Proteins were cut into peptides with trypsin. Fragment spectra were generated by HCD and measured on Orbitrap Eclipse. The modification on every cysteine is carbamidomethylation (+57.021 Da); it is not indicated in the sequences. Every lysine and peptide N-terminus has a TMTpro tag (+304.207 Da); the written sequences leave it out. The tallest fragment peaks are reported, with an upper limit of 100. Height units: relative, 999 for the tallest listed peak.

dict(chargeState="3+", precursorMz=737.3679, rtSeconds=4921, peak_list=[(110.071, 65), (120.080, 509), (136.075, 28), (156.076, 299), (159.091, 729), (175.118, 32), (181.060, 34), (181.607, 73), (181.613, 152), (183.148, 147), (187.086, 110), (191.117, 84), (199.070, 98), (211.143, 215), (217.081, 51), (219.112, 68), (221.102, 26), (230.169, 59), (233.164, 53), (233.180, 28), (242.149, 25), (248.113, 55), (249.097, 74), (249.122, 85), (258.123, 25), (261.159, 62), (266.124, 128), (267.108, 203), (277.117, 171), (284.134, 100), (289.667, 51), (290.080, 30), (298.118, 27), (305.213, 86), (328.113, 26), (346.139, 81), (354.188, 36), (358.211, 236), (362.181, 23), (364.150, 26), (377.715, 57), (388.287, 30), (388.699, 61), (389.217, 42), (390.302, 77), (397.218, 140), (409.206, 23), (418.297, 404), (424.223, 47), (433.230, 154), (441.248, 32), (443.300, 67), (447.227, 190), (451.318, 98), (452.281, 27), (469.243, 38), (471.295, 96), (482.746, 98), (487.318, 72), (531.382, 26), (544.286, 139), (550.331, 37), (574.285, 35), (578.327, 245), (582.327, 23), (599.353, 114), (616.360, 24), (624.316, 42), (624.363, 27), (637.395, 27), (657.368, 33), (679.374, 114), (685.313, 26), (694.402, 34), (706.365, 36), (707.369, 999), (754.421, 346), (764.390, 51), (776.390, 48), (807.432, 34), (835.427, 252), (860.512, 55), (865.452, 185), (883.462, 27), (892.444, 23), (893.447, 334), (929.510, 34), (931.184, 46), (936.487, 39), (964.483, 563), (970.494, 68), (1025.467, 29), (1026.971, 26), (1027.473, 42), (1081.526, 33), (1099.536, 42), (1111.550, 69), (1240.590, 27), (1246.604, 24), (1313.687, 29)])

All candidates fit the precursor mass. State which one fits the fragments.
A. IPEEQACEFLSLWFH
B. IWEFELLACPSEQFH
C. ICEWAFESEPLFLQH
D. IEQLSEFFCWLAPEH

Candidate C: ICEWAFESEPLFLQH.

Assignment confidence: 99%
Ions assigned: y1 156.076, y2 284.134, y3 397.218, y4 544.286, y5 657.368, y6 754.421, y6²⁺ 377.715, y7 883.462, y8 970.494, y9 1099.536, y10 1246.604, b1 418.297, b2 578.327, b3 707.369, b4 893.447, b5 964.483, b6 1111.550, b7 1240.590, y2-H2O 266.124, y2-NH3 267.108, y7-H2O 865.452, y7-H2O²⁺ 433.230, y9-H2O 1081.526, a1 390.302, a2 550.331, a3 679.374, a5 936.487, int(PL-CO) 183.148, int(AF-CO) 191.117, int(ES-H2O) 199.070, int(PL) 211.143, int(ES) 217.081, int(AF) 219.112, int(LF-CO) 233.164, int(LQ) 242.149, int(FE-CO) 249.122, int(WA) 258.123, int(LF) 261.159, int(FE) 277.117, int(CE) 290.080, int(FES-H2O) 346.139, int(PLF) 358.211, int(FES) 364.150, int(FLQ) 389.217, int(PLFL) 471.295, int(PLFLQ) 599.353, Imm-H 110.071, Imm-F 120.080, Imm-W 159.091, intact tag 305.213